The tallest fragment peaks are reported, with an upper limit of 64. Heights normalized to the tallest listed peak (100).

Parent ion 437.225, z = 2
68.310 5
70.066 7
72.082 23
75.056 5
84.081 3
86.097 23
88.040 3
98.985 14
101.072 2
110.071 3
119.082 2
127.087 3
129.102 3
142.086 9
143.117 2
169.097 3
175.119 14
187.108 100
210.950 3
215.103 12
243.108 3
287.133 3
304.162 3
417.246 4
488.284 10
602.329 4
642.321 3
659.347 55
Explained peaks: 175.12 is y1 +R | 304.16 is y2 +E | 417.25 is y3 +I | 488.28 is y4 +A | 602.33 is y5 +N | 659.35 is y6 +G | 215.10 is b2 +DV | 287.13 is y2-NH3 | 642.32 is y6-NH3 | 88.04 is a1 | 187.11 is a2 | 243.11 is internal GNA | 72.08 is V immonium | 86.10 is L/I immonium
Leading candidate: DVGNAIER (0.99)
PTMs: none
Molecular formula: C35H60N12O14
Theoretical neutral mass: 872.4352 Da
Cleavages seen: 6 of 7
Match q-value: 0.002
Protein: Uncharacterized protein (CHLRE_14g632350v5, A0A2K3CYS9)
Location: 48-55
Protein's organism: Chlamydomonas reinhardtii

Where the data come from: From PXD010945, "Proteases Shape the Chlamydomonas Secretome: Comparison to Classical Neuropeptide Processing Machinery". Sample source (organism): Chlamydomonas reinhardtii. Conditions of this sample: material: soluble secretome of mating gametes; extract: SDS-PAGE gel slice, tryptic digest. Proteins were digested with trypsin. The instrument in this experiment was Orbitrap Fusion.